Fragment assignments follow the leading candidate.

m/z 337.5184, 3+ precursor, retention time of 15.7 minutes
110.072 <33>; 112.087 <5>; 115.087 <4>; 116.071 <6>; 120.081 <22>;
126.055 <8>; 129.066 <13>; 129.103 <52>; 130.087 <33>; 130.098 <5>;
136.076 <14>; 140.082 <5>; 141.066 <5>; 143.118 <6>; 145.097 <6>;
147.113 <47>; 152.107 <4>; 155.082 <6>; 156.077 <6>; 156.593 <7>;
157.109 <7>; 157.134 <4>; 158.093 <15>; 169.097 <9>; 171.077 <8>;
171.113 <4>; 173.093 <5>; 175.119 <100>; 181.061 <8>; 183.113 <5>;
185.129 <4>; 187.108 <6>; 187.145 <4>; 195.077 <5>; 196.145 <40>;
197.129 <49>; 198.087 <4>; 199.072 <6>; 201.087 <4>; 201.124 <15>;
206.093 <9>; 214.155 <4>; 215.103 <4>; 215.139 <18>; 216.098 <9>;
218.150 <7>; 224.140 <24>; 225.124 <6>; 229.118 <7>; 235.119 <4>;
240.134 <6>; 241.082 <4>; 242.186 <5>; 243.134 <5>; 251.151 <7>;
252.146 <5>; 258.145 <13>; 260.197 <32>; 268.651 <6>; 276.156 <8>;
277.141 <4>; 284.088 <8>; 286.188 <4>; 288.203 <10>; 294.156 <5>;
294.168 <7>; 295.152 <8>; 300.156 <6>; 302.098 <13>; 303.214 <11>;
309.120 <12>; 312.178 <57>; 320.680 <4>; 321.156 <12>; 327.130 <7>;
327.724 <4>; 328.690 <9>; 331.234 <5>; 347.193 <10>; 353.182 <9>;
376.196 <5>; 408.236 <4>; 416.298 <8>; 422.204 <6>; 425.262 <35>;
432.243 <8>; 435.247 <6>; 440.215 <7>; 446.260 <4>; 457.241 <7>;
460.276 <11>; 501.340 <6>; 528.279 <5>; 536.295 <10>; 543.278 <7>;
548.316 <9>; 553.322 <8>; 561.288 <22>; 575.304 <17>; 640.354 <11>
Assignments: {"y1 +R": 175.119, "y2 +H": 312.178, "y2²⁺": 156.593, "y3 +L": 425.262, "y4 +Q": 553.322, "y5 +S": 640.354, "y5²⁺": 320.680, "y1-H2O": 157.109, "y1-NH3": 158.093, "y2-H2O": 294.168, "y2-NH3": 295.152, "y3-NH3": 408.236, "y4-NH3": 536.295, "y4-NH3²⁺": 268.651, "y6-H2O²⁺": 376.196, "b2-H2O": 224.140, "b2-NH3": 225.124, "b3-H2O": 353.182, "b4-H2O": 440.215, "a2": 214.155, "Imm-H": 110.072, "Imm-R-NH3": 112.087}
Match: QLESQLHR
Posterior probability: 99%
Modified residues: none | Precursor mass error: +2.8 ppm | Intensity explained: 32% | Backbone bonds with an ion: 5 of 7 | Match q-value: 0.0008 | Order taken from the database: Q1-E3

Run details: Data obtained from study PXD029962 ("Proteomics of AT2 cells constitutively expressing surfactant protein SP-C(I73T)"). Sampled organism(s): Mus musculus. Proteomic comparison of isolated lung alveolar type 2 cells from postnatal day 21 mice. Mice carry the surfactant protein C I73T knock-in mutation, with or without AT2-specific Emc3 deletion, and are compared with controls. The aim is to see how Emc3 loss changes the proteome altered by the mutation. Conditions of this sample: strain: C57BL/6J; material: isolated lung alveolar type 2 cells; genotype: Sftpc I73T knock-in with Emc3 deletion in AT2 cells (I73T/CreERT;Emc3 flox/flox). The proteins underwent trypsin digestion. Instrument and fragmentation method: Q Exactive HF, HCD.